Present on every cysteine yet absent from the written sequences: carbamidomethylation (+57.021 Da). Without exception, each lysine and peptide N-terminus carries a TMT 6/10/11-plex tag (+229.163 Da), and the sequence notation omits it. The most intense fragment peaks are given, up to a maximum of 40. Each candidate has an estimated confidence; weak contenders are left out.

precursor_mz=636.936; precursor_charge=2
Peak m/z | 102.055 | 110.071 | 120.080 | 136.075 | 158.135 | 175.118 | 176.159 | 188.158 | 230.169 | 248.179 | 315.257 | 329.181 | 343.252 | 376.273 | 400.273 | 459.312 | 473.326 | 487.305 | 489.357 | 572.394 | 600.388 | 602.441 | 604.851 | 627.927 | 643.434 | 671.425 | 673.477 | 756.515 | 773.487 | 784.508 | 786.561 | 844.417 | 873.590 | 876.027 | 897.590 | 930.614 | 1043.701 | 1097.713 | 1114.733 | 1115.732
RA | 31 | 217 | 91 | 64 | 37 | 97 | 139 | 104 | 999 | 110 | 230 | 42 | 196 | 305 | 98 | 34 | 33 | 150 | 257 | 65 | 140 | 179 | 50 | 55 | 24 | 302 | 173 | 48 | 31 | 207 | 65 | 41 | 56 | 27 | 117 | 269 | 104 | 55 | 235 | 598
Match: IGSLAILK
Conf.: secure, 99%
Not ruled out: nothing close
Mods: only the fixed ones
Protein's organism: Nematostella vectensis
Measured neutral mass: 1271.857 Da
Matched peaks: intact tag 230.169, y1 376.273, b5 671.425, y7 930.614, y2 489.357, a1 315.257, b6 784.508, b1 343.252, y3 602.441, y4 673.477, b3 487.305, b4 600.388, b7 897.590, b2 400.273, a4 572.394, y5 786.561, y6 873.590, p-H2O^2+ 627.927, a6 756.515, internal GSLA 329.181, a3 459.312, a5 643.434

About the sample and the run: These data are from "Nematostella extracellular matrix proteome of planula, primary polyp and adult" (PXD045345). This one is from Nematostella vectensis. Sample conditions: material: decellularized mesoglea (extracellular matrix). Digestion protease: trypsin. Instrument used: Q Exactive.